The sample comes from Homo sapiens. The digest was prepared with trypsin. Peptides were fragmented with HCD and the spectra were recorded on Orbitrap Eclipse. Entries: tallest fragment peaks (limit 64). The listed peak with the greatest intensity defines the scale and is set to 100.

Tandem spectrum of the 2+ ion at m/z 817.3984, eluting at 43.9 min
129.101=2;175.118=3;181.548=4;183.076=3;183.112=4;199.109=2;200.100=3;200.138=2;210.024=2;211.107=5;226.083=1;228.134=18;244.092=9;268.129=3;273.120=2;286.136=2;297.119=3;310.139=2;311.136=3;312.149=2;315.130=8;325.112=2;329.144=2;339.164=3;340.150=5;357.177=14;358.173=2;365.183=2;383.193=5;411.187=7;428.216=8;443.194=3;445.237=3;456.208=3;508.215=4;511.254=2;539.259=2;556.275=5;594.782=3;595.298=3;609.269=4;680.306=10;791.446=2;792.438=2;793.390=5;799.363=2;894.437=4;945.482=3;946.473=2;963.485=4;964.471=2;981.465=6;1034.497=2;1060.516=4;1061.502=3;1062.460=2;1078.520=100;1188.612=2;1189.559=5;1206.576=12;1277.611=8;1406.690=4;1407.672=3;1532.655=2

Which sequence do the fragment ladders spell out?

The precursor ion (m/z 817.3984, charge 2+) has a neutral mass of 1632.782 Da.

y series read C-terminus first; origin at water plus a proton (19.018):
y? 508.215: +489.197 = a stretch that the mass alone does not identify
y? 609.269: +101.054 = T
y? 680.306: +71.037 = A
y? 793.390: +113.084 = L/I
y? 894.437: +101.047 = T
y? 981.465: +87.028 = S
y? 1078.520: +97.055 = P
y? 1206.576: +128.056 = Q
y? 1277.611: +71.035 = A
Last y -> MH+ (whole peptide): 356.18 = a stretch that the mass alone does not identify

b ladder (N-terminus first), start = proton (1.007):
b2 228.134: +227.127 = a gap that could be A + R, or L/I + N, or Q + V
b3 357.177: +129.043 = E
b4 428.216: +71.039 = A
b5 556.275: +128.059 = Q

From these steps alone: [227.127]EAQPSTLAT[489.197]. Mass does not tell L from I, so L stands for either.

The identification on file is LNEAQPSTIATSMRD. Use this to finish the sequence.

227.127 Da is LN, whose residues add up to 227.127.
489.197 Da is SMRD, whose residues add up to 489.201.
Whole peptide: calculated 1632.778 Da, measured 1632.782.

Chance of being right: 0.99
Marked peaks:
200.138  a2
211.107  b2-NH3
226.083  int. NE-H2O
228.134  b2
244.092  int. NE
273.120  y2-NH3
297.119  int. NEA-H2O
311.136  int. EAQ-H2O
315.130  int. NEA
329.144  int. EAQ
339.164  b3-H2O
340.150  b3-NH3
357.177  b3
411.187  b4-NH3
428.216  b4
508.215  y4
556.275  b5
594.782  y11-H2O++
609.269  y5
680.306  y6
793.390  y7
894.437  y8
981.465  y9
1060.516  y10-H2O
1061.502  y10-NH3
1078.520  y10
1189.559  y11-NH3
1206.576  y11
1277.611  y12